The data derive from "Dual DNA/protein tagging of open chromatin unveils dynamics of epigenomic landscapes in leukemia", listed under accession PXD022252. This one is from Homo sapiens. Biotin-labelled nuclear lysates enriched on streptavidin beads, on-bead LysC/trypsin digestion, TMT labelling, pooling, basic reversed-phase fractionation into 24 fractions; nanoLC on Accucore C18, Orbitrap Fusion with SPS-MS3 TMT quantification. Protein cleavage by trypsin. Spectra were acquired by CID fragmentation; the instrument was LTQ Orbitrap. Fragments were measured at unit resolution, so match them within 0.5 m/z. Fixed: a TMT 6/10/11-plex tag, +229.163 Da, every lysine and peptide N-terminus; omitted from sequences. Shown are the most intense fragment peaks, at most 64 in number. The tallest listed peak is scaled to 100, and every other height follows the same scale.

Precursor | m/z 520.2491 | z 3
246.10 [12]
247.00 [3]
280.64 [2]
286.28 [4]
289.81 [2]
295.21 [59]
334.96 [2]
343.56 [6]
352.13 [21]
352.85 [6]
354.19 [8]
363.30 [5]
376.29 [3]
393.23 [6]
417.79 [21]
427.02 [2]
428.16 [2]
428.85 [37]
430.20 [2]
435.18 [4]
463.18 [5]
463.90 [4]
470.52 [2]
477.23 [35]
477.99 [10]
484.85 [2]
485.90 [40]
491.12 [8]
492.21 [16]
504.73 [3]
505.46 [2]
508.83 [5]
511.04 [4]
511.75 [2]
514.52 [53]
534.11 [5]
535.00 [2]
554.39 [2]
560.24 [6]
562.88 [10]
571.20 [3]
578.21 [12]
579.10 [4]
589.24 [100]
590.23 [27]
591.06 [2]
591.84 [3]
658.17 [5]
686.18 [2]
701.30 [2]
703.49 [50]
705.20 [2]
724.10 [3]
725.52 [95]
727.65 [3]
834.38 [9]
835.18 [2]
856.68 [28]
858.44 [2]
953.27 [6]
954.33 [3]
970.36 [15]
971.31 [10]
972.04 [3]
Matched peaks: 589.24 -> y5; 725.52 -> b4; 295.21 -> y5++; 514.52 -> parent-H2O+++; 703.49 -> y6; 485.90 -> b6++; 428.85 -> b5++; 590.23 -> y5 13C; 417.79 -> y7++; 352.13 -> y6++; 492.21 -> y4; 970.36 -> b6; 246.10 -> b2++; 578.21 -> b3; 562.88 -> b8++; 971.31 -> b6 13C; 834.38 -> y7; 579.10 -> b3 13C; 435.18 -> y3; 835.18 -> y7 13C
Suggested sequence: NFSFMNPGMER
Probability: 0.99
Close rivals: nothing close
Mods: only the fixed ones
Molecular formula: C65[13C]4H104N17[15N]O19S2
Monoisotopic mass: 1557.7271 Da
Explained intensity: 73%
Source protein: Protein kinase C theta type (PRKCQ, Q04759)
Taxon: Homo sapiens
Order not shown by the fragments: N1-F2, M9-R11